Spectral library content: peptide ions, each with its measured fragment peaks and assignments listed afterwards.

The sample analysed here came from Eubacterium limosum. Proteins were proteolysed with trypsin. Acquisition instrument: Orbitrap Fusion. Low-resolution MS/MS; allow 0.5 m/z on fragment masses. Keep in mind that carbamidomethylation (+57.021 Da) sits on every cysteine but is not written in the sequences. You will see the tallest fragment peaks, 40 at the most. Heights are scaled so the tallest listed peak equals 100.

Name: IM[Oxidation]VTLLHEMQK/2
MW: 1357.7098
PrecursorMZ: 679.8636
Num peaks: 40
261.09 5 b2
406.17 3 y3
510.26 2
535.29 5 y4
549.80 5 y9^2
606.75 2
623.48 9 y10^2
626.01 3
627.32 33
633.09 2
638.67 5
643.85 6
645.56 3
648.00 100
648.95 6
650.01 3
653.14 6
654.10 27 y5-H2O
656.08 3
657.24 3
659.25 8
662.11 4
670.92 6 precursor-H2O^2
672.20 10 y5
673.21 5 y5 13C
687.35 2 b6
754.74 4
767.35 2 y6-H2O
780.20 5
785.34 6 y6
824.33 2 b7
825.46 2
898.38 6 y7
999.57 9 y8
1000.50 5 y8 13C
1084.60 2 b9
1098.51 16 y9
1099.46 4 y9 13C
1212.66 5 b10
1213.50 2 b10 13C
Match probability: 99%

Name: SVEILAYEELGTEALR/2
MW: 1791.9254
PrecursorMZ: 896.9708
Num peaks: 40
359.25 10 y3
488.28 19 y4
589.23 15 y5
646.38 52 y6
759.29 6 y7
760.50 7
770.97 6
804.10 10 y14^2
818.39 5
836.24 9
857.36 11
875.71 10
879.53 7
881.06 23
881.85 6
887.96 100 precursor-H2O^2
888.88 12
925.43 13
957.22 6
1015.55 5
1017.48 9 y9
1033.29 5
1034.27 6 b9
1129.59 11 b10-H2O
1130.63 5 b10-H2O 13C
1137.09 10
1147.53 42 b10
1148.69 9 b10 13C
1180.43 15 y10
1181.41 8 y10 13C
1186.55 5 b11-H2O
1204.55 9 b11
1205.48 6 b11 13C
1251.51 7 y11
1287.59 8 b12-H2O
1305.60 12 b12
1306.64 6 b12 13C
1416.67 6 b13-H2O
1434.68 6 b13
1618.72 10 b15
Match probability: 99%

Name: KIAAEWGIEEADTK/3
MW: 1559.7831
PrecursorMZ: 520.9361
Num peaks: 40
248.10 13 y2
337.79 10
346.79 17 y6^2
350.35 7 b6^2
363.16 15 y3
378.82 15 b7^2
384.30 12 b4
403.34 19 y7^2
421.43 43
426.46 5 b8-H2O^2
431.78 17 y8^2
434.22 19 y4
435.39 58 b8^2
485.63 6
486.32 6
499.97 44 b9^2
509.11 6
513.33 14 b5
514.54 9
563.27 36 y5
564.39 33
595.93 8
600.03 17 b11^2
657.48 25 b12^2
674.28 10 y6-H2O
692.29 100 y6
693.23 38 y6 13C
694.28 6
699.35 12 b6
700.33 7
708.07 11 b13^2 or y13-H2O^2
741.38 12
742.35 6
756.41 40 b7
757.32 19 b7 13C
758.29 6
805.32 8 y7
862.35 8 y8
869.43 16 b8
870.43 12
Match probability: 99%